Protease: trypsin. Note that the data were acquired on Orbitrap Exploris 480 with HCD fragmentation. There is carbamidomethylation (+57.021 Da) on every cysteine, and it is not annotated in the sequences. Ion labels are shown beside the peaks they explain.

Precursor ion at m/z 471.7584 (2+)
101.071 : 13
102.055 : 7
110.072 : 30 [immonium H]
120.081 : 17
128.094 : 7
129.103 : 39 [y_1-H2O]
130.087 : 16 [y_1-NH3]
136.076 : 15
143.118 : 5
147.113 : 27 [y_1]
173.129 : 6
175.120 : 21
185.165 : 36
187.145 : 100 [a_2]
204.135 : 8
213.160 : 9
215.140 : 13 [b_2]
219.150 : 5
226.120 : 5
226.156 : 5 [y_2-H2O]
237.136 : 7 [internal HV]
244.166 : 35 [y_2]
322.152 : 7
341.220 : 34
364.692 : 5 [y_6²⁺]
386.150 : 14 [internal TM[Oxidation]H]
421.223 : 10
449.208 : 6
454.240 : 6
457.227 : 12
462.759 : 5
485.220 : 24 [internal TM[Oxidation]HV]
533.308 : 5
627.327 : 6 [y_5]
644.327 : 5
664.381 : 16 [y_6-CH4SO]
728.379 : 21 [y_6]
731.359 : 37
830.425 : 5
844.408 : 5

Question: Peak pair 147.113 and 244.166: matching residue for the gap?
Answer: A difference of 97.053 is observed; it matches proline (P), residue mass 97.053.

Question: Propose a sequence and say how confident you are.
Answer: TITM[Oxidation]HVPK
Confidence in the match: 0.99

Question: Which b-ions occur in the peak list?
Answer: b2.

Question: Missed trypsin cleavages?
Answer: No.

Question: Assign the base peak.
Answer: m/z 187.145 = a_2; the first 2 residues (TI), charge 1+, minus CO.